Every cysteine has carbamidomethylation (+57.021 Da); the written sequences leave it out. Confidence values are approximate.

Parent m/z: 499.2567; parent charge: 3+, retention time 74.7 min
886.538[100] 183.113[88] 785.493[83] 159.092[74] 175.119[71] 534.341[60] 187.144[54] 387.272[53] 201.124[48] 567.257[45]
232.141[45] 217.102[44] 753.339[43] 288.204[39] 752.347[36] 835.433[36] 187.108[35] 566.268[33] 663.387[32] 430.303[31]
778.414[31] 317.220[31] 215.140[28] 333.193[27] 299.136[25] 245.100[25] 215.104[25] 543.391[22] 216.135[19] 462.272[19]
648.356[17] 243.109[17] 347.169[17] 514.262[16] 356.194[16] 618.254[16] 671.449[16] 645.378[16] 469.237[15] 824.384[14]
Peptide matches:
- SKPSNFGDEFVLR - very high
PTMs: none | Calculated mass: 1494.7467 Da | Mass error: +1.1 ppm | Backbone bonds with an ion: 9 of 12 | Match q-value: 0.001 | Source protein: SHSP domain-containing protein (A0A8R2M8U1) | Residues: 5-17 | Precursor neutral mass: 1494.748 Da | Peptide ends: one end was not made by the enzyme
Peaks accounted for:
| m/z | ion |
|---|---|
| 175.12 | y1 |
| 288.20 | y2 |
| 387.27 | y3 |
| 534.34 | y4 |
| 663.39 | y5 |
| 778.41 | y6 |
| 835.43 | y7 |
| 216.14 | b2 |
| 514.26 | b5 |
| 645.38 | y5-H2O |
| 299.14 | int. PSN |
| 618.25 | int. PSNFGD |

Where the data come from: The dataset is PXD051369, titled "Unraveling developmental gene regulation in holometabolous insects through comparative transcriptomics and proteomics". Organism(s): Bombyx mori. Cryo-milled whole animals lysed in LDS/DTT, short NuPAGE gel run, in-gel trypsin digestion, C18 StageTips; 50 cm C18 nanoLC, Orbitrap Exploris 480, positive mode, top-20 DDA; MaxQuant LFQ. Experimental condition: material: whole animal; time: egg, freshly laid (white); stage: egg. Protease: trypsin. Note that the data were acquired on Orbitrap Exploris 480 with HCD fragmentation.